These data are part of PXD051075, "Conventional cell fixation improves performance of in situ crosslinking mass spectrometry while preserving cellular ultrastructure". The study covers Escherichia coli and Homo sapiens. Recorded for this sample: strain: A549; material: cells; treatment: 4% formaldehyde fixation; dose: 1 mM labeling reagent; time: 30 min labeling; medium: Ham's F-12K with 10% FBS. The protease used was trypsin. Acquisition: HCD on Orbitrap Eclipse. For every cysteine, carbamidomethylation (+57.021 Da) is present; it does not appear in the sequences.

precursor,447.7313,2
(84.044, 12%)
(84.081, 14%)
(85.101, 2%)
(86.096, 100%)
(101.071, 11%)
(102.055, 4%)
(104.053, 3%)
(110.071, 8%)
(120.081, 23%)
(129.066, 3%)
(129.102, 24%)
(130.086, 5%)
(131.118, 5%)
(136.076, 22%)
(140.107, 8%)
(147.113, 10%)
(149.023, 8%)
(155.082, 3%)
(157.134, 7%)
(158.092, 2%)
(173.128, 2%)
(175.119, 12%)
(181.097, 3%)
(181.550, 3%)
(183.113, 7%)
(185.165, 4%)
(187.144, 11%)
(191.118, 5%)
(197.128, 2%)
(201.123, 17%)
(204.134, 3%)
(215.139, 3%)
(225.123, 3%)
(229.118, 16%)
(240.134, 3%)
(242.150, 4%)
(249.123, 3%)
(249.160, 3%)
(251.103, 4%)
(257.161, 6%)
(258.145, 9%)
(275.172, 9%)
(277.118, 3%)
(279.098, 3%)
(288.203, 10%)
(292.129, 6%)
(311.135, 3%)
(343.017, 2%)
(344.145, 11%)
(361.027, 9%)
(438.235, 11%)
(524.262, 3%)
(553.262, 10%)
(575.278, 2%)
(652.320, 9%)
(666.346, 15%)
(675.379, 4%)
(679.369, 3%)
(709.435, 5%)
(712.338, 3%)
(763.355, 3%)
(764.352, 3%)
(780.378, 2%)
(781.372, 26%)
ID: IDIDYQK
Confidence: good
Elemental formula: C40H63N9O14
Calculated mass: 893.4494 Da
Observed mass: 893.448 Da
Annotated peaks: Q-NH3 immonium = 84.044 | K-NH3 immonium = 84.081 | L/I immonium = 86.096 | Q immonium = 101.071 | y1-H2O = 129.102 | y1-NH3 = 130.086 | Y immonium = 136.076 | y1 = 147.113 | a2 = 201.123 | b2 = 229.118 | internal-DY-CO = 251.103 | y2-H2O = 257.161 | y2-NH3 = 258.145 | y2 = 275.172 | internal-DY = 279.098 | internal-YQ = 292.129 | internal-DID = 344.145 | y3 = 438.235 | y4 = 553.262 | y5 = 666.346 | y6-H2O = 763.355 | y6-NH3 = 764.352 | y6 = 781.372